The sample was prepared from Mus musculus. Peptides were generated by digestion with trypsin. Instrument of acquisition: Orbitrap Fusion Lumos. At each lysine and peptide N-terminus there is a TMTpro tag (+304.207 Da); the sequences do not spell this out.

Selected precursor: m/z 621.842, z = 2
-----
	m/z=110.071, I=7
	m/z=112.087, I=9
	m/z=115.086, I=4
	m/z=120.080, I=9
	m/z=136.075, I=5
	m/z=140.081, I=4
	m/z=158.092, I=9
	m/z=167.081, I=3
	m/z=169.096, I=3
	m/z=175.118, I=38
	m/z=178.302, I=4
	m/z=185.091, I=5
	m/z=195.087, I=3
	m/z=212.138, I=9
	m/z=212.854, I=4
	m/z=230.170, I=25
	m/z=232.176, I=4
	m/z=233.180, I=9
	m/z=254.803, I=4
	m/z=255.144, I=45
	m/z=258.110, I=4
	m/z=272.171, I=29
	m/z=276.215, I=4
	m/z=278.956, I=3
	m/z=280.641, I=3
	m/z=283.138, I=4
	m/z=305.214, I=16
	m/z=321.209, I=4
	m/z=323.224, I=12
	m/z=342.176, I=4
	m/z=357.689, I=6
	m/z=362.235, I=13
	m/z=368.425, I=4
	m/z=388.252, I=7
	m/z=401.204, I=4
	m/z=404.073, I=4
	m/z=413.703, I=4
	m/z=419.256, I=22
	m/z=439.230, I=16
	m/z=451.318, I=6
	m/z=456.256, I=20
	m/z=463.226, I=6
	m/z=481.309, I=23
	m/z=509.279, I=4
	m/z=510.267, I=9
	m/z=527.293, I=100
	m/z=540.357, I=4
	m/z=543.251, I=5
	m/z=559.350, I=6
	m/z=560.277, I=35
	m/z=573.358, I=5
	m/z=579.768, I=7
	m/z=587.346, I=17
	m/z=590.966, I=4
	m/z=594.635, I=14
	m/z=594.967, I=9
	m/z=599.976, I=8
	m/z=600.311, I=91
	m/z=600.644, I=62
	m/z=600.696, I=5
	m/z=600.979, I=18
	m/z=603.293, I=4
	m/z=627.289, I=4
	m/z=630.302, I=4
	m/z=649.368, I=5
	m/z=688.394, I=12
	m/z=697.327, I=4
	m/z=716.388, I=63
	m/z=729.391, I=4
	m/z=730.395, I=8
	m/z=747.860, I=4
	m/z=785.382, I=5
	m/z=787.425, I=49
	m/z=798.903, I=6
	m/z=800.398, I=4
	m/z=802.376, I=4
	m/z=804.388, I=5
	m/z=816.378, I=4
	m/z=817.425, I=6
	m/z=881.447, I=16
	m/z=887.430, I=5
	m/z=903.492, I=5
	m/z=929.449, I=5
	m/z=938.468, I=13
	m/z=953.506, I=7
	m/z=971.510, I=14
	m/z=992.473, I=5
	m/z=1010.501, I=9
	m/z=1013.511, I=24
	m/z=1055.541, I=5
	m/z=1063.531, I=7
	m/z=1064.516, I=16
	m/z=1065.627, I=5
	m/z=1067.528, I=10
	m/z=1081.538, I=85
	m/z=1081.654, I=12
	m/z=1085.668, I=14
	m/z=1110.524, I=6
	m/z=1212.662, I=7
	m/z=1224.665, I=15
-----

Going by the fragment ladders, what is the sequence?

A neutral mass of 1241.669 Da follows from the precursor at m/z 621.842 with charge 2+.

Start at 19.018 (water plus a proton) and follow the y series from the C-terminus:
y1 175.118: +156.100 = R
y2 272.171: +97.053 = P
y4 456.256: +184.085 = tentatively P + S, order unknown
y5 527.293: +71.037 = A
y 881.447: +354.154 = a gap of unknown composition
Intact peptide (MH+) less the final y ion: 361.23 = G with the terminal +304.21

b series, read from the N-terminus, starting from a proton (1.007):
b1 362.235: +361.228 = G with the terminal +304.21
b2 419.256: +57.021 = G
b4 587.346: +168.090 = tentatively A + P, order unknown
b5 716.388: +129.042 = E
b6 787.425: +71.037 = A
b8 971.510: +184.085 = tentatively P + S, order unknown
From the last b ion to the whole peptide (MH+, less water): 253.16 = tentatively P + R, order unknown

Combined: GG[168.090]EA[184.085]PR. These steps give only the mass of each gap.

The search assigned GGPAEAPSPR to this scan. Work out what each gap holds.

PA accounts for the 168.090 gap (calc. 168.090).
PS accounts for the 184.085 gap (calc. 184.085).
Its calculated mass is 1241.669 Da, and the precursor gives 1241.669.

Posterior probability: 99%
Explained peaks: immonium R-NH3 = 112.087, y1-NH3 = 158.092, y1 = 175.118, y2-NH3 = 255.144, y2 = 272.171, tag ion = 305.214, y3-NH3 = 342.176, b1 = 362.235, b2 = 419.256, y4-NH3 = 439.230, y4 = 456.256, y5-H2O = 509.279, y5-NH3 = 510.267, y5 = 527.293, a4 = 559.350, b4 = 587.346, a5 = 688.394, b5 = 716.388, b6 = 787.425, y9 = 881.447, b8-H2O = 953.506, b8 = 971.510